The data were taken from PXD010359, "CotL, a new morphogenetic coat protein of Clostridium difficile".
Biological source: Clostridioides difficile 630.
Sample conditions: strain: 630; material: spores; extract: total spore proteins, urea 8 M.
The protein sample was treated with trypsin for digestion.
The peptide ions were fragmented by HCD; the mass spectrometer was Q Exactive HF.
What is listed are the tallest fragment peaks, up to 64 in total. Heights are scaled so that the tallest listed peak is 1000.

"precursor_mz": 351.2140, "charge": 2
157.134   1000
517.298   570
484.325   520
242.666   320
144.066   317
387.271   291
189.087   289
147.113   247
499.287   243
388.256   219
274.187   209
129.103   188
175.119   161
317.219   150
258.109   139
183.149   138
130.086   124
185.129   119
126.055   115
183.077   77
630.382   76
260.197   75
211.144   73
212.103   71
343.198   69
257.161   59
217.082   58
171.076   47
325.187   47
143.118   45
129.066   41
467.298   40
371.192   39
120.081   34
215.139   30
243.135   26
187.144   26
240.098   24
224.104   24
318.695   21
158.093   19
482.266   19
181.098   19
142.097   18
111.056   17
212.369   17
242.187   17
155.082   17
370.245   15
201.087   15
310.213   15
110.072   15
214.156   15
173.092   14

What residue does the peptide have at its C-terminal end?
Lysine [K].

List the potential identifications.
AIEAGLK
Match confidence: confident, 99%

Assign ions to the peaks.
157.134 [a2], 517.298 [y5], 147.113 [y1], 499.287 [y5-H2O], 388.256 [y4], 129.103 [y1-H2O], 317.219 [y3], 258.109 [int. EAG], 130.086 [y1-NH3], 185.129 [b2], 183.077 [int. EA-H2O], 630.382 [y6], 260.197 [y2], 129.066 [int. AG], 371.192 [int. IEAG], 215.139 [int. IE-CO], 243.135 [int. IE], 240.098 [int. EAG-H2O], 242.187 [y2-H2O], 370.245 [y4-H2O], 201.087 [int. EA], 173.092 [int. EA-CO]

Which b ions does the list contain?
b2.